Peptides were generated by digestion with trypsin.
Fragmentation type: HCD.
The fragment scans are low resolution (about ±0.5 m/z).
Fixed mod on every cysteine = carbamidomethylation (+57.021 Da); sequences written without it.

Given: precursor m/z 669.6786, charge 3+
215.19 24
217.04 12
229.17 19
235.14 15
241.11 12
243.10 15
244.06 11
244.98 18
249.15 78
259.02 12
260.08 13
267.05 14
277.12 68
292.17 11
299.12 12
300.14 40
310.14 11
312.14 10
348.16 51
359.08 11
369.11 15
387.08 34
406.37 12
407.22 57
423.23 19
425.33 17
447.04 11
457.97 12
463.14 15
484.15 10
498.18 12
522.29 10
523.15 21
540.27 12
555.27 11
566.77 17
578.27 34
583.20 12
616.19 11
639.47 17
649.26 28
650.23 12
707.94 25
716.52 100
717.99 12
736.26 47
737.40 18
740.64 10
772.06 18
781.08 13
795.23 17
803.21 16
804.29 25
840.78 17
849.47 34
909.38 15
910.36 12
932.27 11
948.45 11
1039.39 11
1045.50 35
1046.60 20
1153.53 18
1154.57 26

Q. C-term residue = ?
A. Histidine (H).

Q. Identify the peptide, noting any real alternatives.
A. IYAVEPSDSPVLSGGKPGPH - 0.99

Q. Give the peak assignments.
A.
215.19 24 ?
217.04 12 ?
229.17 19 ?
235.14 15 y2-H2O
241.11 12 ?
243.10 15 ?
244.06 11 ?
244.98 18 ?
249.15 78 a2
259.02 12 ?
260.08 13 ?
267.05 14 ?
277.12 68 b2
292.17 11 ?
299.12 12 ?
300.14 40 ?
310.14 11 y3
312.14 10 ?
348.16 51 b3
359.08 11 ?
369.11 15 ?
387.08 34 ?
406.37 12 ?
407.22 57 y4
423.23 19 ?
425.33 17 y9++
447.04 11 ?
457.97 12 ?
463.14 15 ?
484.15 10 ?
498.18 12 ?
522.29 10 ?
523.15 21 ?
540.27 12 ?
555.27 11 ?
566.77 17 y12++
578.27 34 ?
583.20 12 ?
616.19 11 ?
639.47 17 ?
649.26 28 y7
650.23 12 y7 isotope
707.94 25 ?
716.52 100 y15++
717.99 12 ?
736.26 47 y8
737.40 18 y8 isotope
740.64 10 ?
772.06 18 ?
781.08 13 y16++
795.23 17 ?
803.21 16 ?
804.29 25 ?
840.78 17 ?
849.47 34 y9
909.38 15 ?
910.36 12 ?
932.27 11 ?
948.45 11 y10
1039.39 11 ?
1045.50 35 y11
1046.60 20 y11 isotope
1153.53 18 ?
1154.57 26 ?

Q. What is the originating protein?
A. Cysteine synthase (cysK, P37887), residues 200 to 219.

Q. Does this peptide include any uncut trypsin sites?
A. There are none.

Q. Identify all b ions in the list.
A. b2 and b3.